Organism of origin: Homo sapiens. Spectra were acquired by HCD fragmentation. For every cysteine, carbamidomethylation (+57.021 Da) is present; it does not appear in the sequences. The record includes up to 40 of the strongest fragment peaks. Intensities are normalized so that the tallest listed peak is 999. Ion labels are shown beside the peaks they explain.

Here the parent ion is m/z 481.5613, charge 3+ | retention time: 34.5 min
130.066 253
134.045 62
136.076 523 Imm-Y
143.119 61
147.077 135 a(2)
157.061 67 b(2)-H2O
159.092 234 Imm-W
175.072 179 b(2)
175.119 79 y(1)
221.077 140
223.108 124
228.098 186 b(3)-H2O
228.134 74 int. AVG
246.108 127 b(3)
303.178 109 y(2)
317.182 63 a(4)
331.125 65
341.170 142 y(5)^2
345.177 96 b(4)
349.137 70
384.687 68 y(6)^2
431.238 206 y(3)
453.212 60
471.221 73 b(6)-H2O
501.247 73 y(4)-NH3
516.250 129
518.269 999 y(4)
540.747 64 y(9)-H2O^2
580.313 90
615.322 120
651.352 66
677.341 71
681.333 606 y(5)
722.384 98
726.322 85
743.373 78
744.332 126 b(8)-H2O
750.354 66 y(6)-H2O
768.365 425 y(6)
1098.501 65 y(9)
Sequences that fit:
- SSAVGSWSYSQQR: 99%
Chemical formula: C61H91N19O22 | Calculated monoisotopic mass: 1441.6586 Da | Bonds covered: 9 of 12 | Order not fixed by the main ion series: G5-W7